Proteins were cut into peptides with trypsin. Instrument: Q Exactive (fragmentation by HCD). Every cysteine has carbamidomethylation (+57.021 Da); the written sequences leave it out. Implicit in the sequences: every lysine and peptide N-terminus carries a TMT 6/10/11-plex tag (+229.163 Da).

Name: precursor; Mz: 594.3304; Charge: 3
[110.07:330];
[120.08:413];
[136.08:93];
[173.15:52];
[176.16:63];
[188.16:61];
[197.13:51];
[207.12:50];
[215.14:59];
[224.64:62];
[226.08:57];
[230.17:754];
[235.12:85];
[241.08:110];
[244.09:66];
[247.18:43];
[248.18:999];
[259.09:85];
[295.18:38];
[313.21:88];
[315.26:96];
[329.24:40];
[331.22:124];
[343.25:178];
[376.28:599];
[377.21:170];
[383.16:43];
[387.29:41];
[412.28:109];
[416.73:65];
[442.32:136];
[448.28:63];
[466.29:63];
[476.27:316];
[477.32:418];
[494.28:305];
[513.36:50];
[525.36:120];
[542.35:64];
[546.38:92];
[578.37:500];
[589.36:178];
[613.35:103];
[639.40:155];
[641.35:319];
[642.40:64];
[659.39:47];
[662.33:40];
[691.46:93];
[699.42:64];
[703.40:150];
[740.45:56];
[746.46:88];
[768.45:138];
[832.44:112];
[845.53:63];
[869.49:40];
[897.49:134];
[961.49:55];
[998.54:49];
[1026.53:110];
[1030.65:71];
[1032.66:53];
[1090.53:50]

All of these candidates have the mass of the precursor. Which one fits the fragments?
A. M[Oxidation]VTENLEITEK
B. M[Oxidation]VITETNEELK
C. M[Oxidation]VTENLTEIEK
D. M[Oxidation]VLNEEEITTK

The answer is D. Count the b and y ions that match: 3 for A, 4 for B, 3 for C and 11 for D.

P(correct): 99%
Peak assignments: 230.17 -> tag ion; 376.28 -> y_1; 578.37 -> y_3; 477.32 -> y_2; 476.27 -> b_2; 589.36 -> b_3; 377.21 -> b_1; 639.40 -> b_4-64; 703.40 -> b_4; 768.45 -> b_5-64; 897.49 -> b_6-64; 525.36 -> b_3-64; 832.44 -> b_5; 1026.53 -> b_7-64; 412.28 -> b_2-64; 691.46 -> y_4; 448.28 -> a_2; 961.49 -> b_6; 1090.53 -> b_7